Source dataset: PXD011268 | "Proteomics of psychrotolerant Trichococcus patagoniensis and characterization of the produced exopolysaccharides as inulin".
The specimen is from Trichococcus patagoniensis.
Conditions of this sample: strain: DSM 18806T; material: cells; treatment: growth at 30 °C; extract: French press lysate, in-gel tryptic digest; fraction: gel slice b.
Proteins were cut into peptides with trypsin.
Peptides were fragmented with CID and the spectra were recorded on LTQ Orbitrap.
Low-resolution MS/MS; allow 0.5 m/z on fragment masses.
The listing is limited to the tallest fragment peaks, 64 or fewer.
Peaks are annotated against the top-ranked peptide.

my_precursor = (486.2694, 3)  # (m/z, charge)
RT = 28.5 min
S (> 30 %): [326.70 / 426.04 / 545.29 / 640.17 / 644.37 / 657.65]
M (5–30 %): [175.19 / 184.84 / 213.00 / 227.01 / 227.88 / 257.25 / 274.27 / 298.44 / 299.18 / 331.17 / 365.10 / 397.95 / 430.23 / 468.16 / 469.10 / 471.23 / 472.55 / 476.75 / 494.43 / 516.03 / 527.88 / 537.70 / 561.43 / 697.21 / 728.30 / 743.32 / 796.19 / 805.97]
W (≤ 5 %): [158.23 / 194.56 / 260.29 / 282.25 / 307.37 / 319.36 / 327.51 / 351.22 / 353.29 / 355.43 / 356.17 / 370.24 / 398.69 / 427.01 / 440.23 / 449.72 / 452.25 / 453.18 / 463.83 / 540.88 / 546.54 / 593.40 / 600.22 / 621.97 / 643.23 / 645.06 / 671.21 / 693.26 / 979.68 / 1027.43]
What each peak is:
  260.29 y2 +LK
  728.30 y6
  471.23 y8++ +GR
  527.88 y9++ +L
  593.40 y10++ +M
  657.65 y11++ +E
  365.10 b7++ or y6++
Peptide candidates: {"AAEMLGRPIEELK": "90%"}
Chemical formula: C63H109N17O20S | Calculated mass: 1455.7755 Da | Error: +7.4 ppm | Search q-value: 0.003 | Protein match: Acetate kinase (ackA, A0A2T5IR71) | Protein positions: 190-202 | Neutral mass: 1455.786 Da | Stretches of unproven order: G6-R7, P8-E11, L12-K13